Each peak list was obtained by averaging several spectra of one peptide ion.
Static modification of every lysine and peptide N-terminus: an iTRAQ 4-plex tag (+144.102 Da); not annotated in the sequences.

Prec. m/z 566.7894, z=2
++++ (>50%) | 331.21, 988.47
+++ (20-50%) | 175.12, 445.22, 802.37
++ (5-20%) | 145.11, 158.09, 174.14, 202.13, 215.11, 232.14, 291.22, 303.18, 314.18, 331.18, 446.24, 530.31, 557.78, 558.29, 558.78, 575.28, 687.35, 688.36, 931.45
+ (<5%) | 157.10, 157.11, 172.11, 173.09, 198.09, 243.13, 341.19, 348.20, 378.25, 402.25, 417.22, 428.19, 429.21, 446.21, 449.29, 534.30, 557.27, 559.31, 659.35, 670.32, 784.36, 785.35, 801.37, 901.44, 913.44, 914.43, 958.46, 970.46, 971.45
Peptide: GENLEDVGR (prob. 0.99)
Modified residues: only the fixed ones | Chemical formula: C43[13C]3H77N14[15N]O18 | Calculated mass: 1131.5642 Da | Intensity explained: 74%
Fragment matches: tag ion = 145.11 | internal VG = 157.10 | y1-H2O+ = 157.11 | y1-NH3+ = 158.09 | a1+ = 174.14 | y1+ = 175.12 | b1+ = 202.13 | y2-NH3+ = 215.11 | y2+ = 232.14 | internal LE = 243.13 | a2+ = 303.18 | y3-NH3+ = 314.18 | b2+ = 331.18 | y3+ = 331.21 | a3+ = 417.22 | b3-NH3+ = 428.19 | y4-NH3+ = 429.21 | b3+ = 445.22 | y4+ = 446.24 | y5-H2O+ = 557.27 | precursor-H2O++ = 557.78 | y5+ = 575.28 | a5+ = 659.35 | b5-NH3+ = 670.32 | b5+ = 687.35 | y6+ = 688.36 | b6-H2O+ = 784.36 | b6+ = 802.37 | b7+ = 901.44 | y8-H2O+ = 913.44 | y8-NH3+ = 914.43 | y8+ = 931.45 | b8+ = 958.46

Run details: The origin of the sample is Plasmodium falciparum. MS2 fragmentation method: HCD.